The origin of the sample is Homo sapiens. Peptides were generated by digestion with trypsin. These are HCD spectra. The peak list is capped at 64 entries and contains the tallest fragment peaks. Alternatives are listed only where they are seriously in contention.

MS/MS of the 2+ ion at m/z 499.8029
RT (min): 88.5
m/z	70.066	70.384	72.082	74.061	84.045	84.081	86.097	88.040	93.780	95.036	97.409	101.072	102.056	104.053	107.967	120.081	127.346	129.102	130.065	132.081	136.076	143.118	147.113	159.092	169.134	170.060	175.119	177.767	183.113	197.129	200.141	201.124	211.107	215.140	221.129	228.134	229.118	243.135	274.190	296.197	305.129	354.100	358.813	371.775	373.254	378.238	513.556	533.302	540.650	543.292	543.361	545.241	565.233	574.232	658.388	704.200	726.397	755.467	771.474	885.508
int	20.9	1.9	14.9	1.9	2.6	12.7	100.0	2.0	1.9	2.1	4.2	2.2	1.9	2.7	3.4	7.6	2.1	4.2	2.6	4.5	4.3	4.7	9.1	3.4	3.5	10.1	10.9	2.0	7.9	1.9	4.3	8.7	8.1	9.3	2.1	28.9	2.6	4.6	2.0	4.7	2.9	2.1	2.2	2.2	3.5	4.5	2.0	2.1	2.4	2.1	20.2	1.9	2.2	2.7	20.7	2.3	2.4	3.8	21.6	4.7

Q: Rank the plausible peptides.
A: LNLDGLVVR - very strong

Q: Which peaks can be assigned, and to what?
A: 175.119 y1, 274.190 y2, 373.254 y3, 543.361 y5, 658.388 y6, 771.474 y7, 885.508 y8, 228.134 b2, 211.107 b2-NH3, 200.141 a2, 201.124 internal LD-CO, 229.118 internal LD, 72.082 V immonium, 86.097 L/I immonium, 88.040 D immonium